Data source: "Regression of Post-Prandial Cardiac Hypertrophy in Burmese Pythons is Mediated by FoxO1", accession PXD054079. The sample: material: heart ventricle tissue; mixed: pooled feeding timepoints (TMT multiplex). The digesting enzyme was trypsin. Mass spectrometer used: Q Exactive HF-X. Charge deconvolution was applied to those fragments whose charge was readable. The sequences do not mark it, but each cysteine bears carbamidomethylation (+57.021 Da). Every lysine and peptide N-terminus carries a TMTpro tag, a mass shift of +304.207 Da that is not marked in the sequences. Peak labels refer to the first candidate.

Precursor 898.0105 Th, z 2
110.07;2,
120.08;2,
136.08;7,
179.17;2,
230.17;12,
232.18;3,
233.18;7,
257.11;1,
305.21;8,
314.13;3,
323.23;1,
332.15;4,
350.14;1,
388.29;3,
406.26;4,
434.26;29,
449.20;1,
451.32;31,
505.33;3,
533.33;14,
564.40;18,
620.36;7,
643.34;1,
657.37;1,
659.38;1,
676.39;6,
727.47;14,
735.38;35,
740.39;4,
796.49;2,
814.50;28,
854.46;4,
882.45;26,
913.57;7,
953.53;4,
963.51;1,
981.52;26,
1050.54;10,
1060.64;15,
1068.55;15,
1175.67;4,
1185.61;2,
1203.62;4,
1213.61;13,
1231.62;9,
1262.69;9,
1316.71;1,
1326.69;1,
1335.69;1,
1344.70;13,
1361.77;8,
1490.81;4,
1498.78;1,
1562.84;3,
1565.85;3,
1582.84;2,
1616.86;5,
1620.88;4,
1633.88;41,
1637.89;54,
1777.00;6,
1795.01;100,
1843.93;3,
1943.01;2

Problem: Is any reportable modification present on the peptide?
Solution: No modifications to list.

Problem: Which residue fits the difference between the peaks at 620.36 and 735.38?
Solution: It works out to 115.02, which fits aspartate (D) (residue mass 115.03).

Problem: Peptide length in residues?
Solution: 10 residues.

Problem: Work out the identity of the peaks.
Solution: 120.08 [F immonium], 136.08 [Y immonium], 305.21 [intact tag], 350.14 [int(SDF)], 406.26 [a1], 434.26 [b1], 449.20 [int(VSDF)], 451.32 [y1], 505.33 [a2], 533.33 [b2], 564.40 [y2], 620.36 [b3], 727.47 [y3], 735.38 [b4], 796.49 [y4-H2O], 814.50 [y4], 854.46 [a5], 882.45 [b5], 913.57 [y5], 953.53 [a6], 963.51 [b6-H2O], 981.52 [b6], 1050.54 [b7-H2O], 1060.64 [y6], 1068.55 [b7], 1175.67 [y7], 1203.62 [a8], 1213.61 [b8-H2O], 1231.62 [b8], 1262.69 [y8], 1316.71 [a9], 1326.69 [b9-H2O], 1344.70 [b9], 1361.77 [y9], 1795.01 [precursor]

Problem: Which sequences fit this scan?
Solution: EVSDFVSYLK
Confidence: 99%

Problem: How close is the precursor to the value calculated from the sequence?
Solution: With a calculated m/z of 898.0103, the error comes to +0.2 ppm.